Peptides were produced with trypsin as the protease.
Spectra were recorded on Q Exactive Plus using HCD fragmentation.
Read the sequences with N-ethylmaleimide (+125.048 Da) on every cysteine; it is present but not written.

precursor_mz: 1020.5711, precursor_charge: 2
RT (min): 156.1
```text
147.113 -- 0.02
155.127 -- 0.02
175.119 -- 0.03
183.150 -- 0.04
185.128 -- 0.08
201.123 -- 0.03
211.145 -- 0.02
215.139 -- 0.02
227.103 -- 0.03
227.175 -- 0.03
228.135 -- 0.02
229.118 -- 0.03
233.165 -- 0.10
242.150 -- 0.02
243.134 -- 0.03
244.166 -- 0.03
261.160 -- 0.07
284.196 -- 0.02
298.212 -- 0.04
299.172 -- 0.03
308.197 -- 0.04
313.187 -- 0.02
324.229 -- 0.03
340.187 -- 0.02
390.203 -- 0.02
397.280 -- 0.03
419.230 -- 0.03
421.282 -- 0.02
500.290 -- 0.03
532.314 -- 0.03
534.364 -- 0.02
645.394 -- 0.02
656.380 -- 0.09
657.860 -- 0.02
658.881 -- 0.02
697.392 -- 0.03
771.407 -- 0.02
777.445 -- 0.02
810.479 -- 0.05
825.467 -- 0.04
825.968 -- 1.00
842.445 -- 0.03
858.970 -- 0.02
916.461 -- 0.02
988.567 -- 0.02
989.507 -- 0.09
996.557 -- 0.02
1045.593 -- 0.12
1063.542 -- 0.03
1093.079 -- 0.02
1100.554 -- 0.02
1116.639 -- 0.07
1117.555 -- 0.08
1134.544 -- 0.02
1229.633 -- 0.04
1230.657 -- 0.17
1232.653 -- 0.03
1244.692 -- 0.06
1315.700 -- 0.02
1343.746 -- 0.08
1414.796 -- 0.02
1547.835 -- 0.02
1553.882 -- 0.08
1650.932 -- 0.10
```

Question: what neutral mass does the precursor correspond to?
It comes to 2039.128 Da, via (m/z − 1.00728) × 2.

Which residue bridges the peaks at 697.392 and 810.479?
The spacing of 113.087 matches leucine or isoleucine (L/I), whose residue mass is 113.084.

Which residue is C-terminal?
R, arginine.

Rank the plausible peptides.
FLEPPLILQFADGVAMLR(+10) (confidence 0.99)

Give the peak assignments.
183.15 -> int(PL-CO), 185.13 -> y1, 211.15 -> int(PL), 215.14 -> int(LE-CO), 227.10 -> int(EP), 227.18 -> int(LI), 228.14 -> int(GVA), 233.17 -> a2, 242.15 -> int(LQ), 243.13 -> int(LE), 261.16 -> b2, 298.21 -> y2, 308.20 -> int(PPL), 324.23 -> int(PLI), 340.19 -> int(LEP), 390.20 -> b3, 421.28 -> int(PPLI), 500.29 -> y4, 534.36 -> int(PPLIL), 656.38 -> y6, 697.39 -> b6, 771.41 -> y7, 777.45 -> y14(2+), 810.48 -> b7, 825.97 -> y15(2+), 842.45 -> y8, 989.51 -> y9, 1100.55 -> y10-NH3, 1230.66 -> y11, 1343.75 -> y12, 1553.88 -> y14, 1650.93 -> y15